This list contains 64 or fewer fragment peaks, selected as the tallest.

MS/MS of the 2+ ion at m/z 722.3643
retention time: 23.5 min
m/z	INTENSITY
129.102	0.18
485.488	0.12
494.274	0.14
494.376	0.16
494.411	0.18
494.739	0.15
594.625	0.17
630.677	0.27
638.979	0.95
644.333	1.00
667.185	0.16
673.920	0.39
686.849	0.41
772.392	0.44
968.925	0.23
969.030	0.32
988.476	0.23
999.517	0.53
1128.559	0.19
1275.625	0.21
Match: APFENIQPTGVDR (confidence 0.99)
PTMs: none
Chemical formula: C63H98N18O21
Calculated mass: 1442.7154 Da
Mass error: -0.9 ppm
Explained intensity: 43%
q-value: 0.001
Taxon: Spironucleus salmonicida
Neutral mass: 1442.714 Da
Residues whose order the peaks leave open: N5-I6, P8-R13
Marked peaks:
- y6, 644.333
- y7 +Q, 772.392
- y9 +NI, 999.517
- y10 +E, 1128.559
- y11 +F, 1275.625
- y12²⁺ +P, 686.849

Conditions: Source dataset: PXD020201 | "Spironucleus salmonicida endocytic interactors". Sample organism: Spironucleus salmonicida. The digestion used trypsin. The mass spectrometer was Orbitrap Fusion Lumos.